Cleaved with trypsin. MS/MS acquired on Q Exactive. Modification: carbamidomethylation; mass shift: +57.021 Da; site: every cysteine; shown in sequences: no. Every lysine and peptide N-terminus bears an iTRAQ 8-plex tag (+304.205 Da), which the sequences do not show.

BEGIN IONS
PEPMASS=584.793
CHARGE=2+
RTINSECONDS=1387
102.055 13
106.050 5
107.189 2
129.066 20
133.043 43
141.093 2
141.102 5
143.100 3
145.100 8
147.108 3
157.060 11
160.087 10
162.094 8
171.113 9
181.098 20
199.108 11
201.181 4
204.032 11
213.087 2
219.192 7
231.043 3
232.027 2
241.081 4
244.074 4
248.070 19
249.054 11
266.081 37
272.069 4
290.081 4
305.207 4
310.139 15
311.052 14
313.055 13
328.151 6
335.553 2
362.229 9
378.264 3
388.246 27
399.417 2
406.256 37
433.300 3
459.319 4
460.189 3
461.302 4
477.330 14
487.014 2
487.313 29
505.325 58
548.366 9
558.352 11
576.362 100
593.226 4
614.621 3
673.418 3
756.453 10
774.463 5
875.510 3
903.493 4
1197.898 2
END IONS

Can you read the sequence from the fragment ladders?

The precursor at m/z 584.793, charge 2+, has a neutral mass of 1167.571 Da.

Starting from water plus a proton (19.018), the y series reads from the C-terminus:
y1 106.050: +87.032 = S
y2 266.081: +160.031 = C(+57.02)
y? 593.226: +327.145 = a gap, not read here
Going from the last y ion to the whole peptide (MH+): 575.35 = a mass that would fit D + R, after taking off the terminal +304.21

b ladder as read from the N-terminus, with a proton (1.007) as the base:
b1 406.256: +405.249 = T with the terminal +304.21
b2 505.325: +99.069 = V
b3 576.362: +71.037 = A
b4 673.418: +97.056 = P
b5 774.463: +101.045 = T
b6 903.493: +129.030 = E
Going from the last b ion to the whole peptide (MH+ minus water): 247.08 = a mass that would fit C(+57.02) + S

The spectrum is assigned to TVAPTECS, calculated mass 1167.575 Da.

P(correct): 0.99
Annotation:
106.050	y1+
266.081	y2+
593.226	y5+
406.256	b1+
505.325	b2+
576.362	b3+
673.418	b4+
774.463	b5+
903.493	b6+
248.070	y2-H2O+
487.313	b2-H2O+
558.352	b3-H2O+
756.453	b5-H2O+
378.264	a1+
477.330	a2+
548.366	a3+
875.510	a6+
171.113	VA internal
181.098	PT-H2O internal
199.108	PT internal
272.069	EC-H2O internal
290.081	EC internal
310.139	PTE-H2O internal
328.151	PTE internal
102.055	Imm-E
133.043	Imm-C(cam)